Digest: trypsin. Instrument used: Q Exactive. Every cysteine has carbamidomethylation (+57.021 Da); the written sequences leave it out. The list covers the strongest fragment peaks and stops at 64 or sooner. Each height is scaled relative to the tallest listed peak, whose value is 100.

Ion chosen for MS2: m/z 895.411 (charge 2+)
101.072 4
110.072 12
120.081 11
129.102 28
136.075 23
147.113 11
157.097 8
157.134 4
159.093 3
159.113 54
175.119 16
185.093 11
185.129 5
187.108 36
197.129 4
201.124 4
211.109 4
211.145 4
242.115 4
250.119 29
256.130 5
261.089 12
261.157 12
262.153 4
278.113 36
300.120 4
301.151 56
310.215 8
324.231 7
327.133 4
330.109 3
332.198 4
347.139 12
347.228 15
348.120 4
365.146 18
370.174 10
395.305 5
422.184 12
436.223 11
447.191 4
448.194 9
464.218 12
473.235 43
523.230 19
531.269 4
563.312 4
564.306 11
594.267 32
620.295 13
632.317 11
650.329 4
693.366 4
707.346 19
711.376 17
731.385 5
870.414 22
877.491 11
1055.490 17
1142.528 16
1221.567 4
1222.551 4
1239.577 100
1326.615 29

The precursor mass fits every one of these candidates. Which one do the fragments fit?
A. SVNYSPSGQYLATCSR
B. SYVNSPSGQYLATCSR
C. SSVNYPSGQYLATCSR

Choose A, SVNYSPSGQYLATCSR. Per candidate, the matched b and y ions number 15 for A, 13 for B and 11 for C.

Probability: 0.99
Annotated peaks: 101.072 [imm Q]; 136.075 [imm Y]; 157.097 [int(SP-CO)]; 157.134 [int(LA-CO)]; 159.113 [a2]; 175.119 [y1]; 185.093 [int(SP)]; 185.129 [int(LA)]; 187.108 [b2]; 242.115 [int(PSG)]; 250.119 [int(NY-CO)]; 262.153 [y2]; 278.113 [int(NY)]; 301.151 [b3]; 365.146 [int(NYS)]; 370.174 [int(PSGQ)]; 422.184 [y3]; 436.223 [a4]; 447.191 [b4-NH3]; 464.218 [b4]; 523.230 [y4]; 594.267 [y5]; 620.295 [y11^2]; 707.346 [y6]; 870.414 [y7]; 1055.490 [y9]; 1142.528 [y10]; 1221.567 [y11-H2O]; 1222.551 [y11-NH3]; 1239.577 [y11]; 1326.615 [y12]